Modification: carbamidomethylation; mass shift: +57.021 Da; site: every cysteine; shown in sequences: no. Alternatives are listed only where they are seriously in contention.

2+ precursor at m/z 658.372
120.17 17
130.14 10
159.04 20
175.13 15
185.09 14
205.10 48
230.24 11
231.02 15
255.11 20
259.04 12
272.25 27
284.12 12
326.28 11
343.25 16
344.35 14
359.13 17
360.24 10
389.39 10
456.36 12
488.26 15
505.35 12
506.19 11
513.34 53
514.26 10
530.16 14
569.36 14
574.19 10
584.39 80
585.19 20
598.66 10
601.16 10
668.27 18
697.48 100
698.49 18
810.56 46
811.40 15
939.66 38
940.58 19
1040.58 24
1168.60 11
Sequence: FGATEILAGLAPR [almost certain]
PTMs: none
Formula: C60H98N16O17
Share of listed intensity explained: 69%
Protein match: Probable enoyl-CoA hydratase EchA17 (echA17, I7FF54)
Position in protein: 132-144
Taxon: Mycolicibacterium smegmatis
Residues the ladder does not order: none
Interpreted peaks:
175.13,y1
272.25,y2
343.25,y3
456.36,y4
513.34,y5
584.39,y6
697.48,y7
810.56,y8
939.66,y9
1040.58,y10
1168.60,y12
205.10,b2
255.11,y2-NH3
326.28,y3-NH3
359.13,b4-H2O
488.26,b5-H2O
514.26,y5 13C
698.49,y7 13C
811.40,y8 13C
940.58,y9 13C

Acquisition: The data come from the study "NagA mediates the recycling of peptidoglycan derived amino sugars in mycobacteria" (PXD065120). The sample was prepared from Mycolicibacterium smegmatis. Sample details: material: whole cells; medium: Middlebrook 7H9; time: mid-exponential phase (OD600 0.8); genotype: wild type. Proteolytic enzyme: trypsin. Instrument | Orbitrap Fusion. Fragment masses are of low resolution, good to about 0.5 m/z.